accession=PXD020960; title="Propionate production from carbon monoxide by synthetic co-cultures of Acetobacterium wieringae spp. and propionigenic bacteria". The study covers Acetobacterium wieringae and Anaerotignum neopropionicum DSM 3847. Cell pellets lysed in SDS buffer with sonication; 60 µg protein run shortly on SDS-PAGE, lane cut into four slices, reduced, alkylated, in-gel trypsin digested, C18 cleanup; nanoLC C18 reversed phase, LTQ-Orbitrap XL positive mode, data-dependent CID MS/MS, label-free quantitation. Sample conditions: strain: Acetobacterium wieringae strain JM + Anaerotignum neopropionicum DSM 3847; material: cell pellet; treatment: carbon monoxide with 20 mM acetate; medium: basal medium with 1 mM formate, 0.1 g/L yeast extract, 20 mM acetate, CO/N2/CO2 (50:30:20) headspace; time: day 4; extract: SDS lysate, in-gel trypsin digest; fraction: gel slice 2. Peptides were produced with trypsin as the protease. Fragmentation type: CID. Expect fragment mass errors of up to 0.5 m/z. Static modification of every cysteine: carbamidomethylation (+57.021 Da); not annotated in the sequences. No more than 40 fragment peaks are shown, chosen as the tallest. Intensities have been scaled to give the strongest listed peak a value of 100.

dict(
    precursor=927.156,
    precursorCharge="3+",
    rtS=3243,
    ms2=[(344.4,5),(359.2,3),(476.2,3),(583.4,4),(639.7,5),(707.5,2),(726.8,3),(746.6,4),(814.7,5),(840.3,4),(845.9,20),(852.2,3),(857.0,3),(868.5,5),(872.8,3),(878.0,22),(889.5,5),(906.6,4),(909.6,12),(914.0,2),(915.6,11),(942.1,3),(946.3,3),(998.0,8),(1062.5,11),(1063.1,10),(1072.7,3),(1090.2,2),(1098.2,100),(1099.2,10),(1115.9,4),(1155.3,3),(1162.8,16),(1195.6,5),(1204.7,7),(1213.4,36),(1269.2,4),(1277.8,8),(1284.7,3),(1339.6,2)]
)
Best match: LLQTEAELQEIVQLVGVDSLSHSDR (fairly high)
PTMs: none
Molecular formula: C119H199N33O43
Explained intensity: 53%
Bonds covered: 8 of 24
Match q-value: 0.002
Peptide ends: one end was not made by the enzyme
Residues the ladder does not order: L1-Q3, L8-Q13, L14-V15, G16-L20, S21-R25
Fragment assignments: y3-H2O at 359.2, y5-H2O at 583.4, y16-H2O(2+) at 868.5, y18(2+) at 998.0, y19(2+) at 1062.5, y10 at 1072.7, b20(2+) at 1090.2, y20(2+) at 1098.2, y21(2+) at 1162.8, y22(2+) at 1213.4, y12 at 1284.7